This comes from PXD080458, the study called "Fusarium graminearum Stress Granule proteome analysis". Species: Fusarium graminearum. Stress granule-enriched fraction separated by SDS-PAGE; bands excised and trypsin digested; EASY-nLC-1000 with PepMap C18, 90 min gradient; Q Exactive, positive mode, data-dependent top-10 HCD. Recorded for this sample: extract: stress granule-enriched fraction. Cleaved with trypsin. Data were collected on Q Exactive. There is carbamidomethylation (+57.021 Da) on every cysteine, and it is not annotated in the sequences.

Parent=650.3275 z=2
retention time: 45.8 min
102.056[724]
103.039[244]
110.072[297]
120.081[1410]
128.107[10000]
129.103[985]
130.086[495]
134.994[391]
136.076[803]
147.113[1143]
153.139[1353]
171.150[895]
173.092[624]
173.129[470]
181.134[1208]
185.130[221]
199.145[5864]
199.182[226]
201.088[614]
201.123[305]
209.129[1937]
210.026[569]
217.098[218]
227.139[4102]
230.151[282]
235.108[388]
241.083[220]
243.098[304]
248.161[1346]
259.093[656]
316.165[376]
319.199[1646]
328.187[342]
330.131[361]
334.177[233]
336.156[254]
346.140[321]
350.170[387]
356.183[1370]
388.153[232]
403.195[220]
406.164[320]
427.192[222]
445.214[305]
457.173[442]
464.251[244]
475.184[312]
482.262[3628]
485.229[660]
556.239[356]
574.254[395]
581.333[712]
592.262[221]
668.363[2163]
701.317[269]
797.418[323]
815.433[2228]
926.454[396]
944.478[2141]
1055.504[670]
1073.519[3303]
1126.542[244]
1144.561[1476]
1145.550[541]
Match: [Acetyl]-LAEEFSVYATK
Match probability: 0.85
Molecular formula: C60H90N12O20 | Calculated mass: 1298.6394 Da | Mass error: +0.8 ppm | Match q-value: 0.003 | Protein match: Aspartate aminotransferase (FUG_LOCUS296850, A0A4U9FAG3) | Location: 386-396 | Precursor neutral mass: 1298.640 Da
Interpreted peaks:
102.056[724] [E immonium]
103.039[244] [unknown]
110.072[297] [unknown]
120.081[1410] [F immonium]
128.107[10000] [a1+]
129.103[985] [y1-H2O+]
130.086[495] [y1-NH3+]
134.994[391] [unknown]
136.076[803] [Y immonium]
147.113[1143] [y1+]
153.139[1353] [unknown]
171.150[895] [unknown]
173.092[624] [int. AT]
173.129[470] [unknown]
181.134[1208] [unknown]
185.130[221] [unknown]
199.145[5864] [a2+]
199.182[226] [unknown]
201.088[614] [int. AE]
201.123[305] [unknown]
209.129[1937] [b2-H2O+]
210.026[569] [unknown]
217.098[218] [int. FS-H2O]
227.139[4102] [b2+]
230.151[282] [y2-H2O+]
235.108[388] [int. FS]
241.083[220] [int. EE-H2O]
243.098[304] [unknown]
248.161[1346] [y2+]
259.093[656] [int. EE]
316.165[376] [int. FSV-H2O]
319.199[1646] [y3+]
328.187[342] [a3+]
330.131[361] [int. AEE]
334.177[233] [int. FSV]
336.156[254] [int. YAT]
346.140[321] [unknown]
350.170[387] [int. SVY]
356.183[1370] [b3+]
388.153[232] [int. EEF-H2O]
403.195[220] [unknown]
406.164[320] [int. EEF]
427.192[222] [unknown]
445.214[305] [unknown]
457.173[442] [unknown]
464.251[244] [y4-H2O+]
475.184[312] [unknown]
482.262[3628] [y4+]
485.229[660] [b4+]
556.239[356] [unknown]
574.254[395] [unknown]
581.333[712] [y5+]
592.262[221] [unknown]
668.363[2163] [y6+]
701.317[269] [b6-H2O+]
797.418[323] [y7-H2O+]
815.433[2228] [y7+]
926.454[396] [unknown]
944.478[2141] [y8+]
1055.504[670] [y9-H2O+]
1073.519[3303] [y9+]
1126.542[244] [y10-H2O+]
1144.561[1476] [y10+]
1145.550[541] [unknown]